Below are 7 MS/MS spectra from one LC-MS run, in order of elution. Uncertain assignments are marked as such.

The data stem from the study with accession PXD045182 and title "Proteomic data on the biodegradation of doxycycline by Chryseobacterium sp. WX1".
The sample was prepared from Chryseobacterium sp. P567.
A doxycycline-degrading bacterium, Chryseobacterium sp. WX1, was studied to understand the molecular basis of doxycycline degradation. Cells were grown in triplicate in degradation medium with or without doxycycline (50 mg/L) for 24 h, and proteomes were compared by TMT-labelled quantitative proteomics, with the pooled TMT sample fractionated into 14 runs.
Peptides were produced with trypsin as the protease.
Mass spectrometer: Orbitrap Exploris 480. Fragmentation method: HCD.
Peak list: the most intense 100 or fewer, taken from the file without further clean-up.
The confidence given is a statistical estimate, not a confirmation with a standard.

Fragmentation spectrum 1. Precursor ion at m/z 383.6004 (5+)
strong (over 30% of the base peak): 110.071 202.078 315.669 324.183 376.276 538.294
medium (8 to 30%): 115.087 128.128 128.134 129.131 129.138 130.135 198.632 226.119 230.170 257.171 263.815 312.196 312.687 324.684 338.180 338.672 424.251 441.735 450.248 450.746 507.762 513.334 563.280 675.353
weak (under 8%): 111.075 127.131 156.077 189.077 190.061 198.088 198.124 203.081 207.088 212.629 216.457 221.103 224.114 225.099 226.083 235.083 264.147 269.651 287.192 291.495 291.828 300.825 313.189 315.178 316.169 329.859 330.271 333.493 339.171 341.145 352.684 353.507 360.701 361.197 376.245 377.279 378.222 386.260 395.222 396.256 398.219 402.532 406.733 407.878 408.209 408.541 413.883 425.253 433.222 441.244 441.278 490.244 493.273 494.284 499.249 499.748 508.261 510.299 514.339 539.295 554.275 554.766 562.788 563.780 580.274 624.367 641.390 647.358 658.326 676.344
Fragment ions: 110.07 is imm(H), 376.28 is y1, 538.29 is b3, 513.33 is y2, 230.17 is whole tag, 450.25 is y6++, 257.17 is y2++, 424.25 is b2, 338.18 is b4++, 129.14 is tag reporter, 563.28 is y8-NH3++, 129.13 is tag reporter, 507.76 is y7++, 130.14 is tag reporter, 226.12 is int. PQ, 312.69 is y3-NH3++, 675.35 is b4, 441.74 is b6-H2O++, 450.75 is y6++ M+1, 128.13 is tag reporter, 128.13 is tag reporter, 499.25 is b7-H2O++, 127.13 is tag reporter, 377.28 is y1 M+1, 539.30 is b3 M+1, 406.73 is y5++, 313.19 is y3-NH3++ M+1, 508.26 is y7++ M+1, 212.63 is b2++, 510.30 is a3, 269.65 is b3++, 562.79 is y8-H2O++, 413.88 is y9+++, 514.34 is y2 M+1, 396.26 is a2, 198.12 is int. PQ-CO, 398.22 is y5-NH3++, 563.78 is y8-NH3++ M+1, 624.37 is y3-NH3, 287.19 is b1, 499.75 is b7-H2O++ M+1, 111.08 is imm(H) M+1, 580.27 is b9++, 425.25 is b2 M+1, 647.36 is a4, 658.33 is b4-NH3, 300.83 is b6+++, 641.39 is y3, 378.22 is y4++, 341.15 is int. PQN[+0.9840], 441.24 is y6-H2O++
Putative peptide: [+229.1629]-GHNHPQN[+0.9840]SGNQHK[+229.1629] (0.75); else [+229.1629]-GHNHPQ[+0.9840]NSGNQHK[+229.1629] (0.20)
The doubt is over which residue is modified.
Source protein: Transcription termination factor Rho (rho, A0A0N1KSG1)

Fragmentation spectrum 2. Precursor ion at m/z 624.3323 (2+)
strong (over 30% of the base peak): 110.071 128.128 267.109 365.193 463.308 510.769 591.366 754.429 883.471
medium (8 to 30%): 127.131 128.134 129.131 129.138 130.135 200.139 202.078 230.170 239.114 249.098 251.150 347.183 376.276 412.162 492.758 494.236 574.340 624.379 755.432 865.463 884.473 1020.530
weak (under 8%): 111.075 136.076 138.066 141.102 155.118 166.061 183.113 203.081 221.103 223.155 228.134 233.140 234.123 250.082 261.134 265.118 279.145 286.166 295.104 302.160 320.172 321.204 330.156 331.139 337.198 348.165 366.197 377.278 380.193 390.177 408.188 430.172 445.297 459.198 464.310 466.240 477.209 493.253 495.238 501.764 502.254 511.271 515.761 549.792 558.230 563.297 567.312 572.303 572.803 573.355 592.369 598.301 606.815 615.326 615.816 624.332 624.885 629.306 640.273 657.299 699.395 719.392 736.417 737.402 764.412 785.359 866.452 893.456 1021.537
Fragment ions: 110.07 is imm(H), 754.43 is y4, 883.47 is y5, 510.77 is y6++, 463.31 is y2, 591.37 is y3, 267.11 is int. HE, 128.13 is tag reporter, 365.19 is b3, 127.13 is tag reporter, 347.18 is b3-H2O, 128.13 is tag reporter, 129.14 is tag reporter, 376.28 is y1, 200.14 is a2, 494.24 is b4, 230.17 is whole tag, 130.14 is tag reporter, 239.11 is int. HE-CO, 1020.53 is y6, 865.46 is y5-H2O, 249.10 is int. HE-H2O, 755.43 is y4 M+1, 129.13 is tag reporter, 574.34 is y3-NH3, 412.16 is int. HEY-H2O, 884.47 is y5 M+1, 251.15 is int. LH, 624.33 is precursor++, 348.17 is b3-NH3, 511.27 is y6++ M+1, 380.19 is int. LHE, 501.76 is y6-H2O++, 430.17 is int. HEY, 477.21 is b4-NH3, 657.30 is b5, 866.45 is y5-NH3, 615.82 is precursor-NH3++, 573.36 is y3-H2O, 466.24 is a4, 592.37 is y3 M+1, 558.23 is int. HEYQ, 502.25 is y6-NH3++, 737.40 is y4-NH3, 567.31 is y7++, 464.31 is y2 M+1, 1021.54 is y6 M+1, 736.42 is y4-H2O, 223.16 is int. LH-CO, 228.13 is b2, 629.31 is a5, 615.33 is precursor-H2O++, 111.08 is imm(H) M+1, 366.20 is b3 M+1, 377.28 is y1 M+1, 785.36 is b6, 495.24 is b4 M+1, 445.30 is y2-H2O, 136.08 is imm(Y), 337.20 is a3, 640.27 is b5-NH3
Putative peptide: NLHEYQSK[+229.1629] (0.99)
Modifications: a TMT 6/10/11-plex tag on K8; Molecular formula: C52[13C]4H87N14[15N]O17; Precursor mass error: -0.7 ppm

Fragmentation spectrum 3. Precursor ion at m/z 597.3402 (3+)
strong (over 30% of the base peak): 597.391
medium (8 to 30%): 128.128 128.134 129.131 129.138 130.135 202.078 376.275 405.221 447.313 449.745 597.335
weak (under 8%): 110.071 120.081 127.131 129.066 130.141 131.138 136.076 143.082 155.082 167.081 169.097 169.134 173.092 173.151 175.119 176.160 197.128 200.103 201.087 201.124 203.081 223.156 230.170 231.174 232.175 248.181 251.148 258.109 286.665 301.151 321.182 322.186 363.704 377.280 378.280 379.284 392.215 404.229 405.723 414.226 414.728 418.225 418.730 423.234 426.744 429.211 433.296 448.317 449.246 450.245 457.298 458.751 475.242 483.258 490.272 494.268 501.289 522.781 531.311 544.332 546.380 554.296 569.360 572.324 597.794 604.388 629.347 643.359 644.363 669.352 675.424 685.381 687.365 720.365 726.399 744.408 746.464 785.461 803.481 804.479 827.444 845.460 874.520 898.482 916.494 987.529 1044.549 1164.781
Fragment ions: nothing assigned
Putative peptide: no confident match

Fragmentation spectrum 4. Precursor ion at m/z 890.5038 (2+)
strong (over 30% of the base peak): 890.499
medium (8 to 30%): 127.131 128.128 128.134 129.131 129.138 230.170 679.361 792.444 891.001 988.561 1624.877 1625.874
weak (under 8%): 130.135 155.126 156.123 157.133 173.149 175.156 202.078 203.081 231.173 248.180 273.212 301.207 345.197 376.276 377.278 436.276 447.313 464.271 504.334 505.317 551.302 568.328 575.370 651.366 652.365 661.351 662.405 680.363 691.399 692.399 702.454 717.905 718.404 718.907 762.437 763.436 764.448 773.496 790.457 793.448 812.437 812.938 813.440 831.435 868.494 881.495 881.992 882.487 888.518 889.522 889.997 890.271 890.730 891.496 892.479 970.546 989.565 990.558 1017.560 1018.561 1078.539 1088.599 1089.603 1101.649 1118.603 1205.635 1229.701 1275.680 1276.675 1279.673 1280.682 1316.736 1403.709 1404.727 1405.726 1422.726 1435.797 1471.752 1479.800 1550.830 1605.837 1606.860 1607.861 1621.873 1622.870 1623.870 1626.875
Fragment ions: 890.50 is precursor++ M+1, 127.13 is tag reporter, 891.00 is precursor++ M+2, 128.13 is tag reporter, 128.13 is tag reporter, 129.13 is tag reporter, 230.17 is whole tag, 129.14 is tag reporter, 130.14 is tag reporter, 890.00 is precursor++, 376.28 is y1, 718.40 is y8++ M+1, 891.50 is precursor++ M+3, 989.57 is a5, 881.50 is precursor-NH3++, 888.52 is b4, 889.52 is b4 M+1, 881.99 is precursor-NH3++ M+1, 1089.60 is b6 M+1, 762.44 is y4, 505.32 is y2, 717.91 is y8++, 1017.56 is b5, 718.91 is y8++ M+2, 377.28 is y1 M+1, 1018.56 is b5 M+1, 691.40 is y3, 763.44 is y4 M+1, 1088.60 is b6, 345.20 is b1, 702.45 is b2, 692.40 is y3 M+1, 231.17 is whole tag M+1, 773.50 is b3, 1403.71 is b8, 882.49 is precursor-NH3++ M+2
Putative peptide: [+229.1629]-DK[+229.1629]ADEAWEK[+229.1629] with an M+1 precursor (0.90)
Modifications: a TMT 6/10/11-plex tag on the N-terminus, a TMT 6/10/11-plex tag on K2 and a TMT 6/10/11-plex tag on K9; Molecular formula: C71[13C]12H130N15[15N]3O24

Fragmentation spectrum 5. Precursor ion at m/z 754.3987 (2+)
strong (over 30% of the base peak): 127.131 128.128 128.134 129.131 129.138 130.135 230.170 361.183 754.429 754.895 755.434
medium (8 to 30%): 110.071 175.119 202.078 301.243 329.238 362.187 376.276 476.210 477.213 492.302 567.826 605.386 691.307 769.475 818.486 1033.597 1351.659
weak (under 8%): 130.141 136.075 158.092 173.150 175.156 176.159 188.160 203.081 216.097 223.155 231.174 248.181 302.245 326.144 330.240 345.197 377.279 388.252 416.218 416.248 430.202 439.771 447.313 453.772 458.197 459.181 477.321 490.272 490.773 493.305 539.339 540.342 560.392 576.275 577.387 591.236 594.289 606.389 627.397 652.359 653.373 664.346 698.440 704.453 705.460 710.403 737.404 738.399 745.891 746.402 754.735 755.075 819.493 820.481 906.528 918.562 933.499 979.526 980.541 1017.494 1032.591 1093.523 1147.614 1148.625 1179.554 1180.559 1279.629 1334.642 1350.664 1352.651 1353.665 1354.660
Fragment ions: 127.13 is tag reporter, 129.13 is tag reporter, 128.13 is tag reporter, 230.17 is whole tag, 128.13 is tag reporter, 129.14 is tag reporter, 130.14 is tag reporter, 361.18 is y3, 476.21 is y4, 329.24 is b1, 492.30 is b2, 175.12 is y1, 605.39 is b3, 301.24 is a1, 477.21 is y4 M+1, 362.19 is y3 M+1, 704.45 is b4, 606.39 is b3 M+1, 493.31 is b2 M+1, 231.17 is whole tag M+1, 705.46 is b4 M+1, 459.18 is y4-NH3, 591.24 is y5, 745.89 is precursor-NH3++, 130.14 is tag reporter, 330.24 is b1 M+1, 1032.59 is b7, 1179.55 is y10, 458.20 is y4-H2O, 158.09 is y1-NH3, 136.08 is imm(Y), 1147.61 is b8, 577.39 is a3, 302.25 is a1 M+1
Putative peptide: [+229.1629]-VYIVNVN[+0.9840]N[+0.9840]GER (0.99)
Modifications: a TMT 6/10/11-plex tag on the N-terminus, deamidation on N7 and deamidation on N8; Molecular formula: C63[13C]4H107N16[15N]O22; Precursor mass error: -3.5 ppm

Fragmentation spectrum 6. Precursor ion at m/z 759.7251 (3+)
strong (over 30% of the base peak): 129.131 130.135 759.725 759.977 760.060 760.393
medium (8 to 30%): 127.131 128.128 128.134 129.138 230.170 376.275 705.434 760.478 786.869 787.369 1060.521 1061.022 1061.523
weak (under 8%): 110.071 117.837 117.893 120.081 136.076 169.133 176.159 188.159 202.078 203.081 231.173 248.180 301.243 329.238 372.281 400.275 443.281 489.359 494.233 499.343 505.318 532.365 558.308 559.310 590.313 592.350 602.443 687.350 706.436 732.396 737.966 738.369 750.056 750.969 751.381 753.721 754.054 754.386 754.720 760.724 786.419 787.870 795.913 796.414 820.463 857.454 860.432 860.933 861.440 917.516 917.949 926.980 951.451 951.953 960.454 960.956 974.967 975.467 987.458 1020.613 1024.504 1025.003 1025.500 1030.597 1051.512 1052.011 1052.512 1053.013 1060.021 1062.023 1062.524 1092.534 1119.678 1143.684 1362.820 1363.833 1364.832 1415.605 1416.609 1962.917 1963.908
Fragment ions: nothing assigned
Putative peptide: no peptide assigned

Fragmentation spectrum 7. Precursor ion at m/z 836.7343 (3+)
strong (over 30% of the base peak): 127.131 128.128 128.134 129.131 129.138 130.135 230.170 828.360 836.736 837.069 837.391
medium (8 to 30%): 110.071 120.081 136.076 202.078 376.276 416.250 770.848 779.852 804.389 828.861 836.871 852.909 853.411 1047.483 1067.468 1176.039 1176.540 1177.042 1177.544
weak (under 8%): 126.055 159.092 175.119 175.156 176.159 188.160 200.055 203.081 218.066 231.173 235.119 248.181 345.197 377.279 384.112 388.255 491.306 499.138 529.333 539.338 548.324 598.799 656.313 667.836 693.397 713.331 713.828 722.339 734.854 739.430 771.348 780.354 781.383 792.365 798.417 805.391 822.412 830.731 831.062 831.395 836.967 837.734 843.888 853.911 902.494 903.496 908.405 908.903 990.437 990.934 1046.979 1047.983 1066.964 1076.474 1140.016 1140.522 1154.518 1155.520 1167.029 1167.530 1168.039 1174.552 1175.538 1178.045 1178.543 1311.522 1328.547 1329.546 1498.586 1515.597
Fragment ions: nothing assigned
Putative peptide: unknown